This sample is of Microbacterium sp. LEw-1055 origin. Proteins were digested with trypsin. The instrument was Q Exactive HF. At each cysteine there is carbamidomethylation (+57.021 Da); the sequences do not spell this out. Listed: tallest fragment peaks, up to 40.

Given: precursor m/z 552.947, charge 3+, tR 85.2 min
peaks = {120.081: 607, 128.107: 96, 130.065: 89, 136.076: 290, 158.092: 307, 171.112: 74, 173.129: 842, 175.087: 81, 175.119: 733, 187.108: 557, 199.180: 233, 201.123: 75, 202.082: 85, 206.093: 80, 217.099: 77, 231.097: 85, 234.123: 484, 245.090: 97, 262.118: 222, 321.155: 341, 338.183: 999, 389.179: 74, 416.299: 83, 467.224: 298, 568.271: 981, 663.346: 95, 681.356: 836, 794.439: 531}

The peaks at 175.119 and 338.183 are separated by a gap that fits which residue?
The spacing of 163.064 matches tyrosine (Y), whose residue mass is 163.063.

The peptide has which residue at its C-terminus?
That is arginine (R).

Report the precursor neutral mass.
1655.819 Da, i.e. (m/z − 1.00728) × 3.

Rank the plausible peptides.
NFENSTAVLLTEYR
Chance of being right: 0.99

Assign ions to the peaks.
imm. F 120.081 | imm. Y 136.076 | y1-NH3 158.092 | int. AV 171.112 | y1 175.119 | int. NS 202.082 | int. TE 231.097 | a2 234.123 | b2-NH3 245.090 | b2 262.118 | y2-NH3 321.155 | y2 338.183 | y3 467.224 | y4 568.271 | y5-H2O 663.346 | y5 681.356 | y6 794.439

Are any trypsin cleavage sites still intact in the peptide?
Zero.